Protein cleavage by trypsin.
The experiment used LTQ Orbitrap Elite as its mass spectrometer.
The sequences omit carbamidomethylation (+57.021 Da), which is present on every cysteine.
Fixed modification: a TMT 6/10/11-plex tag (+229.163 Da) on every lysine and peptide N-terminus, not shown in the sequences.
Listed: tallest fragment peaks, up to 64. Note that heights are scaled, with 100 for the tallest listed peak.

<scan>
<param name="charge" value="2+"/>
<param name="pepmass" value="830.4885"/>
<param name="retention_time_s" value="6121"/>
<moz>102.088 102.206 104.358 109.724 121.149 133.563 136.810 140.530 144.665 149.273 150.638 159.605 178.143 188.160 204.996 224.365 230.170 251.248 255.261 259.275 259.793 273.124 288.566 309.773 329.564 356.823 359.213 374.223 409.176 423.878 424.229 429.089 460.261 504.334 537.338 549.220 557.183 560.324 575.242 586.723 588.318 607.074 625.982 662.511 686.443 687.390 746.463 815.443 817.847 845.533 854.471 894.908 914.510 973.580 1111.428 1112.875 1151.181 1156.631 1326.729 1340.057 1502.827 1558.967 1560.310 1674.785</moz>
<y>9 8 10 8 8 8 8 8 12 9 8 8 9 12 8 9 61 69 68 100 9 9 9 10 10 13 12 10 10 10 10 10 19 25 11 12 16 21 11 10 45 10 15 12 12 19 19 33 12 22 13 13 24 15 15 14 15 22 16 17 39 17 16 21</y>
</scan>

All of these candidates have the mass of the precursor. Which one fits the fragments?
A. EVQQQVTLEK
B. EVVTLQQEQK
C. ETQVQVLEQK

Option C: ETQVQVLEQK.

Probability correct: 0.99
Peaks accounted for: 230.170 [tag ion] | 359.213 [b1] | 460.261 [b2] | 504.334 [y2] | 560.324 [a3] | 588.318 [b3] | 687.390 [b4] | 746.463 [y4] | 815.443 [b5] | 845.533 [y5] | 914.510 [b6] | 973.580 [y6] | 1156.631 [b8]